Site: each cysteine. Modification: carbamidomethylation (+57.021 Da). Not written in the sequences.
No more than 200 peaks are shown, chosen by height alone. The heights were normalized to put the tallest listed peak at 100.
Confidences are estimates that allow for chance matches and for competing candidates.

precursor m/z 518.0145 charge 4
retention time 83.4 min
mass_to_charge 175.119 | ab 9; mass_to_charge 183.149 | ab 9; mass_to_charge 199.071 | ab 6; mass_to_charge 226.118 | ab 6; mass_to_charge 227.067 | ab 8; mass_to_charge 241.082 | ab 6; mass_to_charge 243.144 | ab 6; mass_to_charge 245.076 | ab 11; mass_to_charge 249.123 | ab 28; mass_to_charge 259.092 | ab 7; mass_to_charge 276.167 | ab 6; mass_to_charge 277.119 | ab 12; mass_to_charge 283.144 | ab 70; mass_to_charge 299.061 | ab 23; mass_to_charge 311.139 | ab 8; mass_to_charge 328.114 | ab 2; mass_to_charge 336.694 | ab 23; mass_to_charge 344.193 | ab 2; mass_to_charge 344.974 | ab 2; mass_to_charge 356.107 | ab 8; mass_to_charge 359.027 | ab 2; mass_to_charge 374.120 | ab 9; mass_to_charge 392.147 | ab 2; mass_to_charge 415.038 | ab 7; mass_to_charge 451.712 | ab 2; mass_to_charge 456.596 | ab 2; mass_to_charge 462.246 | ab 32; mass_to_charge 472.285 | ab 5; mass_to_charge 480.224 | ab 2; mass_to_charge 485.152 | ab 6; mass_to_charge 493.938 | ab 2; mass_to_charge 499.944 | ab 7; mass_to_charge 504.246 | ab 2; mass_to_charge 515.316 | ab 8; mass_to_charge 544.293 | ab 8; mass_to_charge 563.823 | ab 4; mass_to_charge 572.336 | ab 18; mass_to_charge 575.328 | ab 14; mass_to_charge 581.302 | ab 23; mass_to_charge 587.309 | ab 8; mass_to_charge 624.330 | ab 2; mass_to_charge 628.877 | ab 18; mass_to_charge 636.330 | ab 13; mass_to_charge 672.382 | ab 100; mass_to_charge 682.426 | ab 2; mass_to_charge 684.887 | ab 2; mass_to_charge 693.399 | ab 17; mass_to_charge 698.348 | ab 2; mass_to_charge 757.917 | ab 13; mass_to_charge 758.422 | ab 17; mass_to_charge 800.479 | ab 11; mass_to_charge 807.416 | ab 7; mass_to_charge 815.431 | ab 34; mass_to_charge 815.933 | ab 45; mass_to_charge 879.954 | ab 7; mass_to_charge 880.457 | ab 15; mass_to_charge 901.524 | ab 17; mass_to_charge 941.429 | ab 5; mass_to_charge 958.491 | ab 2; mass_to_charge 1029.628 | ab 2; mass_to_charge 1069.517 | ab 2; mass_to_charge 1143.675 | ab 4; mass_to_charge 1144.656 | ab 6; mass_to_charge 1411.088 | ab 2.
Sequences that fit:
1) YFEDEELNKTKPIWTR | 0.99
Modifications: none; Molecular formula: C95H141N23O29; Share of listed intensity explained: 78%; Taxon: Caenorhabditis elegans; Precursor neutral mass: 2068.029 Da; Order not shown by the fragments: Y1-F2
Fragment assignments: [(175.12, "y1"), (227.07, "int. ED-H2O"), (241.08, "int. EE-H2O"), (243.14, "int. NK"), (245.08, "int. ED"), (249.12, "int. FE-CO"), (259.09, "int. EE"), (276.17, "y2"), (277.12, "int. FE"), (283.14, "a2"), (311.14, "b2"), (336.69, "y5^2"), (344.19, "int. NKT"), (356.11, "int. EDE-H2O"), (374.12, "int. EDE"), (392.15, "int. FED"), (462.25, "y3"), (472.29, "int. NKTK"), (515.32, "y8^2"), (563.82, "y9-NH3^2"), (572.34, "y9^2"), (575.33, "y4"), (628.88, "y10^2"), (672.38, "y5"), (684.89, "y11-NH3^2"), (693.40, "y11^2"), (757.92, "y12^2"), (758.42, "y12^2 iso1"), (800.48, "y6"), (815.43, "y13^2"), (815.93, "y13^2 iso1"), (879.95, "y14^2"), (880.46, "y14^2 iso1"), (901.52, "y7"), (1029.63, "y8")]

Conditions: Taxon: Caenorhabditis elegans. Conditions of this sample: material: whole worms; extract: tryptic digest of worm lysate. Protein cleavage by trypsin. Spectra were acquired on Q Exactive.